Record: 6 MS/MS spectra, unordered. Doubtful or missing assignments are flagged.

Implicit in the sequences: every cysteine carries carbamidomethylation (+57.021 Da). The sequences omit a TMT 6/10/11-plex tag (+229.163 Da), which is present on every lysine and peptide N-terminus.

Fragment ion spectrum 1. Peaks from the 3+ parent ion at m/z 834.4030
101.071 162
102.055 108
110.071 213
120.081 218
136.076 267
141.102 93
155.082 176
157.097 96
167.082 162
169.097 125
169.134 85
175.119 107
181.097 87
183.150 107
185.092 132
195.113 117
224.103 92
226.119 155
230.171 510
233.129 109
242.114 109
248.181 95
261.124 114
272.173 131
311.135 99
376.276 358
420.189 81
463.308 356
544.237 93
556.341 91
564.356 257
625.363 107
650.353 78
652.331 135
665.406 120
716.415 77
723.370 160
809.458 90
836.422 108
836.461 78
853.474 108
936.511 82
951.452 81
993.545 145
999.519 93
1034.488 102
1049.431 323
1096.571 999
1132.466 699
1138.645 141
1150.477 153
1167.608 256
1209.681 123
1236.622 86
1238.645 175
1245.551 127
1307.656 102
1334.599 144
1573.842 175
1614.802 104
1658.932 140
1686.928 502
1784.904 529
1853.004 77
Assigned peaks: 175.119 = y1; 272.173 = y2; 652.331 = y5; 723.370 = y6; 836.461 = y7; 999.519 = y8; 1096.571 = y9; 1167.608 = y10; 1238.645 = y11; 1049.431 = b6; 1150.477 = b7; 1334.599 = b9; 556.341 = b3-H3PO4; 836.422 = b5-H3PO4; 951.452 = b6-H3PO4; 1132.466 = b7-H2O; 1245.551 = b8-H2O; 1236.622 = b9-H3PO4; 1307.656 = b10-H3PO4; 110.071 = immonium H; 136.076 = immonium Y; 230.171 = cleaved tag
Rank 1: RTS[Phospho]S[Phospho]LDTLAAPYLAGHWPR (low) / RT[Phospho]SS[Phospho]LDTLAAPYLAGHWPR (very low)
The peaks do not settle the modification site.

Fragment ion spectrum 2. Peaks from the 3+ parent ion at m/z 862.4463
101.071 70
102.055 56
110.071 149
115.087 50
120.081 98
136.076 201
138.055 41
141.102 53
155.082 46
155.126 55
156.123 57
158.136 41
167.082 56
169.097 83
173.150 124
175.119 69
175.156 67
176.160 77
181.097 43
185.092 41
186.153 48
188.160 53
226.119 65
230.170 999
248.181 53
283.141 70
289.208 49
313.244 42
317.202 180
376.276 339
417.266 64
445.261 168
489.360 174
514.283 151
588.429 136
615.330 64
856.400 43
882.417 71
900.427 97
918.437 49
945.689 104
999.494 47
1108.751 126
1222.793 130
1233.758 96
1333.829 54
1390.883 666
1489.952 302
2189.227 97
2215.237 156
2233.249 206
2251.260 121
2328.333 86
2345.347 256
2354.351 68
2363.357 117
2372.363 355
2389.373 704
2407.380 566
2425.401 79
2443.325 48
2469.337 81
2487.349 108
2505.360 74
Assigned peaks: 376.276 = y1; 489.360 = y2; 588.429 = y3; 945.689 = y4; 1108.751 = y5; 1222.793 = y6; 1390.883 = y8; 1489.952 = y9; 317.202 = b1; 445.261 = b2; 514.283 = b3-H3PO4; 615.330 = b4-H3PO4; 289.208 = a1; 417.266 = a2; 283.141 = int PAN; 101.071 = immonium Q; 136.076 = immonium Y; 230.170 = cleaved tag
Rank 1: SQS[Phospho]TTS[Phospho]DVPANYKVIK (low) / SQS[Phospho]TT[Phospho]SDVPANYKVIK (very low) / SQST[Phospho]TS[Phospho]DVPANYKVIK (very low) / SQST[Phospho]T[Phospho]SDVPANYKVIK (very low)
The peaks do not settle the modification site.

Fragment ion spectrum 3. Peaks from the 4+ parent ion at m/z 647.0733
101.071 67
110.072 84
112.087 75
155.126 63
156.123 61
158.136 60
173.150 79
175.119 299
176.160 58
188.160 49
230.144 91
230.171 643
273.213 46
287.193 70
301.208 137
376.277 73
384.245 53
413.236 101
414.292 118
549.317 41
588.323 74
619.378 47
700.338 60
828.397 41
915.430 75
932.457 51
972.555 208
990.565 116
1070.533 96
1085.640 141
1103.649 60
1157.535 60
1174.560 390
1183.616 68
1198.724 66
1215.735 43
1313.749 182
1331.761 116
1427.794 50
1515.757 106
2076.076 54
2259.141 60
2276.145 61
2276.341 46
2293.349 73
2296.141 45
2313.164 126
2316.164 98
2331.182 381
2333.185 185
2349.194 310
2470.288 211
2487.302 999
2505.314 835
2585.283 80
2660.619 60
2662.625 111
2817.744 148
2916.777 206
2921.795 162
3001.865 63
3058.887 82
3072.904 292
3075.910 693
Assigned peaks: 175.119 = y1; 230.144 = y3 2+; 588.323 = y4; 932.457 = y7; 1174.560 = y9; 1515.757 = y12; 287.193 = b1; 1070.533 = b6; 1183.616 = b7; 700.338 = y5-NH3; 828.397 = y6-NH3; 915.430 = y7-NH3; 1157.535 = y9-NH3; 413.236 = b3-H3PO4; 972.555 = b6-H3PO4; 1085.640 = b7-H3PO4; 1198.724 = b8-H3PO4; 1313.749 = b9-H3PO4; 1427.794 = b10-H3PO4; 2585.283 = parent; 101.071 = immonium Q; 112.087 = immonium R-NH3; 230.171 = cleaved tag
Rank 1: GGS[Phospho]SKDLLDNQSQEEQRR (fairly high) / GGSS[Phospho]KDLLDNQSQEEQRR (very low)
The peaks do not settle the modification site.
Mods: phosphorylation on S3

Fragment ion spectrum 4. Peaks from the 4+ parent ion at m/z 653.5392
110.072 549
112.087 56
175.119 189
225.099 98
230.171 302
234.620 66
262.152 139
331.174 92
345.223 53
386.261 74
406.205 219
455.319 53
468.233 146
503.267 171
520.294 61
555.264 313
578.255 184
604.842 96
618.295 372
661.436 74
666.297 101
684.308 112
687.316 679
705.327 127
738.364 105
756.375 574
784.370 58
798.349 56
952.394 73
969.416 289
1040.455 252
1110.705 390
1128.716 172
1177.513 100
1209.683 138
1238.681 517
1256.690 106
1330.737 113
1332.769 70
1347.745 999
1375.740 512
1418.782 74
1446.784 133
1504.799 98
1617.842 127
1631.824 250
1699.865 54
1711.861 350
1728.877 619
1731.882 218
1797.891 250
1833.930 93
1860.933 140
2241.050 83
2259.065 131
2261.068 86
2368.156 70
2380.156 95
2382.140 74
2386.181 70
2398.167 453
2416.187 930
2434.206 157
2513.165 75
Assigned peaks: 175.119 = y1; 262.152 = y2; 503.267 = b3; 618.295 = b4; 331.174 = y3-H3PO4; 468.233 = y4-H3PO4; 234.620 = y4-H3PO4 2+; 555.264 = y5-H3PO4; 684.308 = y6-H3PO4; 798.349 = y7-H3PO4; 969.416 = y9-H3PO4; 1040.455 = y10-H3PO4; 1177.513 = y11-H3PO4; 1631.824 = y13-H3PO4; 1728.877 = y14-H3PO4; 687.316 = b5-H3PO4; 784.370 = b6-H3PO4; 1238.681 = b8-H3PO4; 1375.740 = b9-H3PO4; 1446.784 = b10-H3PO4; 1617.842 = b12-H3PO4; 1731.882 = b13-H3PO4; 1860.933 = b14-H3PO4; 225.099 = int SH; 455.319 = int PK; 110.072 = immonium H; 112.087 = immonium R-NH3; 230.171 = cleaved tag
Rank 1: GSEDS[Phospho]PPKHAGNNESHS[Phospho]SR (fairly high)
Mods: phosphorylation on S5 and phosphorylation on S17

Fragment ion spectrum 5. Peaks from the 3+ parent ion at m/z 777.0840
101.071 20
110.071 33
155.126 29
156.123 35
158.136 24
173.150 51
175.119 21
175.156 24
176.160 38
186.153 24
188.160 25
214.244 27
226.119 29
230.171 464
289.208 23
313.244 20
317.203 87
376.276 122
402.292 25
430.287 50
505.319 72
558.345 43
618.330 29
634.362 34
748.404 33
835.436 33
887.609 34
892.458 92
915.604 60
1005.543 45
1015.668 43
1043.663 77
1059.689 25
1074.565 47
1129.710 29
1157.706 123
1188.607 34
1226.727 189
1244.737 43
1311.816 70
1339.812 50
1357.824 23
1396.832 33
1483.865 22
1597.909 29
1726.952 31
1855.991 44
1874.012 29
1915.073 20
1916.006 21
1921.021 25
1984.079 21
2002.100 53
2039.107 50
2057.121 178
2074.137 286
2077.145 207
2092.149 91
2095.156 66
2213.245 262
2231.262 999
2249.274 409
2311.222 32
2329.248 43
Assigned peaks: 376.276 = y1; 505.319 = y2; 634.362 = y3; 748.404 = y4; 835.436 = y5; 892.458 = y6; 1005.543 = y7; 317.203 = b1; 430.287 = b2; 558.345 = b3; 915.604 = b4; 1043.663 = b5; 1157.706 = b6; 1074.565 = y8-H3PO4; 1188.607 = y9-H3PO4; 1915.073 = y13-H3PO4; 1226.727 = b7-H3PO4; 1339.812 = b8-H3PO4; 1396.832 = b9-H3PO4; 1483.865 = b10-H3PO4; 1597.909 = b11-H3PO4; 1726.952 = b12-H3PO4; 1855.991 = b13-H3PO4; 289.208 = a1; 402.292 = a2; 887.609 = a4; 1015.668 = a5; 1129.710 = a6; 2329.248 = parent; 101.071 = immonium Q; 230.171 = cleaved tag
Rank 1: SIQKQNS[Phospho]LGSNEEK (high)
Mods: phosphorylation on S7

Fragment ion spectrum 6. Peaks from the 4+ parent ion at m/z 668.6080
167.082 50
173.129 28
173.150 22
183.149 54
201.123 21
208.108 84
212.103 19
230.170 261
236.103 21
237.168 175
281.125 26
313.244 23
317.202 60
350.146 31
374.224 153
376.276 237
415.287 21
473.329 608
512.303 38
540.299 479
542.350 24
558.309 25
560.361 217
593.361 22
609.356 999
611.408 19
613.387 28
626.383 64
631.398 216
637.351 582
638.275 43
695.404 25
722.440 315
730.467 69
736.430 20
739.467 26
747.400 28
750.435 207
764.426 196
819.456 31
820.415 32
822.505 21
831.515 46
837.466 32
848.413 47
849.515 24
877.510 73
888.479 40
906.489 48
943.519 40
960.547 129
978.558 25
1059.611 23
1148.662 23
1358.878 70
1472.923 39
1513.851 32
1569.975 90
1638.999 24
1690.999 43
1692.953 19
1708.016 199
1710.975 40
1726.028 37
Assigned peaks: 376.276 = y1; 473.329 = y2; 237.168 = y2 2+; 560.361 = y3; 631.398 = y4; 730.467 = y5; 831.515 = y6; 1358.878 = y9; 1472.923 = y10; 1569.975 = y11; 317.202 = b1; 374.224 = b2; 638.275 = b4; 848.413 = b6; 542.350 = y3-H2O; 613.387 = y4-H2O; 1638.999 = y12-H3PO4; 1726.028 = y13-H3PO4; 540.299 = b4-H3PO4; 637.351 = b5-H3PO4; 750.435 = b6-H3PO4; 837.466 = b7-H3PO4; 820.415 = a6; 173.129 = int LS-CO; 201.123 = int LS; 212.103 = int PN; 415.287 = int GK; 626.383 = int PNGK; 739.467 = int PNGKL; 230.170 = cleaved tag
Rank 1: SGPS[Phospho]PLSS[Phospho]PNGKLTVASPK (high)
Mods: phosphorylation on S4 and phosphorylation on S8

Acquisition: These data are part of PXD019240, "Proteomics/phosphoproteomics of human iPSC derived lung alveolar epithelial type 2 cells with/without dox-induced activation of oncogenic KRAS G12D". The material is from Homo sapiens. Digestion of the proteins employed trypsin. Tandem mass spectra were obtained on Q Exactive HF-X. Fragments with a clear isotope pattern were recalculated as singly charged ions.